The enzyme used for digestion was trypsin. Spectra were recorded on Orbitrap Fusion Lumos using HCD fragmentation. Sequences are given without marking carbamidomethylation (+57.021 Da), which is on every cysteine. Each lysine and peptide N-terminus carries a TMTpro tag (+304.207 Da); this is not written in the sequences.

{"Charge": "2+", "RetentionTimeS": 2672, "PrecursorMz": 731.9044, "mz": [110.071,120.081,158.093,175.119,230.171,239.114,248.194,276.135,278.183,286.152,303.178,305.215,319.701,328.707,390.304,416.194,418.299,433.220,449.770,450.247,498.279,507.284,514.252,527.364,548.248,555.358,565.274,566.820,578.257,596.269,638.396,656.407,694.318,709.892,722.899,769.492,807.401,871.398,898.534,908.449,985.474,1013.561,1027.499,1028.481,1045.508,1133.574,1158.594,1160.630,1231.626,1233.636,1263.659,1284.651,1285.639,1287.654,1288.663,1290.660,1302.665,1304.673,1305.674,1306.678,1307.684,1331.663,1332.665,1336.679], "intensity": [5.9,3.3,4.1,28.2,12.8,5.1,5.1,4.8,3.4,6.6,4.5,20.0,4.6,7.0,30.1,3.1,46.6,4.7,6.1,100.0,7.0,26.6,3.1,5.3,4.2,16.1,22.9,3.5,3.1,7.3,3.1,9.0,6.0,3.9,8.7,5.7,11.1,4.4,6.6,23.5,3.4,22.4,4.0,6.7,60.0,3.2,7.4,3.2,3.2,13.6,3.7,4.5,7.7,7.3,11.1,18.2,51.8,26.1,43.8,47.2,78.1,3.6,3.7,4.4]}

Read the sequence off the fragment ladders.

Precursor at m/z 731.9044 and 2+, hence neutral mass 1461.794 Da.

The y series is read from the C-terminus and starts from water plus a proton (19.018):
y1 175.119: +156.101 = R
y2 303.178: +128.059 = Q
y3 450.247: +147.069 = F
y4 565.274: +115.027 = D
y5 694.318: +129.044 = E
y6 807.401: +113.083 = L/I
y7 908.449: +101.048 = T
y8 1045.508: +137.059 = H
Remainder from the last y ion to MH+: 417.29 = L/I with the terminal +304.21

Stepping through the b ions from the N-terminus, beginning from a proton (1.007):
b1 418.299: +417.292 = L/I with the terminal +304.21
b2 555.358: +137.059 = H
b3 656.407: +101.049 = T
b4 769.492: +113.085 = L/I
b5 898.534: +129.042 = E
b6 1013.561: +115.027 = D
b7 1160.630: +147.069 = F
Subtract the last b ion from the whole peptide (MH+, less water): 284.16 = a gap consistent with Q + R

The spectrum matches IHTLEDFQR, whose calculated mass is 1461.790 Da. The masses do not tell L from I, so that choice is not read from the ladders.

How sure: 99%
Fragment annotation: 110.071 = imm(H) | 120.081 = imm(F) | 158.093 = y1-NH3 | 175.119 = y1 | 239.114 = internal-HT | 276.135 = internal-FQ | 286.152 = y2-NH3 | 303.178 = y2 | 305.215 = cleaved tag | 390.304 = a1 | 418.299 = b1 | 433.220 = y3-NH3 | 449.770 = b5++ | 450.247 = y3 | 498.279 = b6-H2O++ | 507.284 = b6++ | 514.252 = y8-H2O++ | 527.364 = a2 | 548.248 = y4-NH3 | 555.358 = b2 | 565.274 = y4 | 638.396 = b3-H2O | 656.407 = b3 | 694.318 = y5 | 722.899 = parent-H2O++ | 769.492 = b4 | 807.401 = y6 | 898.534 = b5 | 908.449 = y7 | 1013.561 = b6 | 1027.499 = y8-H2O | 1028.481 = y8-NH3 | 1045.508 = y8 | 1160.630 = b7